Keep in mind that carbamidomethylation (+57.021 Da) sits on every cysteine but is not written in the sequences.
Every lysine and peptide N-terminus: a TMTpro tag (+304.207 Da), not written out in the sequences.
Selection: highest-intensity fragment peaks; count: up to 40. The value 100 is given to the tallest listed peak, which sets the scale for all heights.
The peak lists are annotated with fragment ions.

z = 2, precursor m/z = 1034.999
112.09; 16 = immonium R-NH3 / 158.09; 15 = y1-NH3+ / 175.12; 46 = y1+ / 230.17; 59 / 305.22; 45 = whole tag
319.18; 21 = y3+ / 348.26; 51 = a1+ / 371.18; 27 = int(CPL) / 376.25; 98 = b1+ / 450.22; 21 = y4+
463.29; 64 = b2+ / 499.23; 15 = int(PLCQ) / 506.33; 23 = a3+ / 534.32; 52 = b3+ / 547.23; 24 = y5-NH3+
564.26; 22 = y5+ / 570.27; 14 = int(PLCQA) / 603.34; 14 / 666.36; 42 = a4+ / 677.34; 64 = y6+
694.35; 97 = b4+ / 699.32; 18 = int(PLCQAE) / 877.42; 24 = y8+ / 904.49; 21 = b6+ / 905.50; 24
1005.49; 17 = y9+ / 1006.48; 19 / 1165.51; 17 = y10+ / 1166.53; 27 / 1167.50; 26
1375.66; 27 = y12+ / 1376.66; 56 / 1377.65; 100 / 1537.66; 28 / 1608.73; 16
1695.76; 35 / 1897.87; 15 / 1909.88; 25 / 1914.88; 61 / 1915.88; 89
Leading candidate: ASACPLCQAELNMGSR (0.99)
Mods: only the fixed ones | Elemental formula: C77[13C]7H142N24[15N]2O28S3 | Intensity explained: 60% | Backbone bonds with an ion: 12 of 15 | Taxon: Mus musculus | Neutral mass: 2067.983 Da | Order taken from the database: P5-L6, A9-E10, G14-S15

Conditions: Sample from Mus musculus. Sample conditions: material: medial prefrontal cortex. Digestion was done with trypsin. Instrument = Orbitrap Fusion Lumos.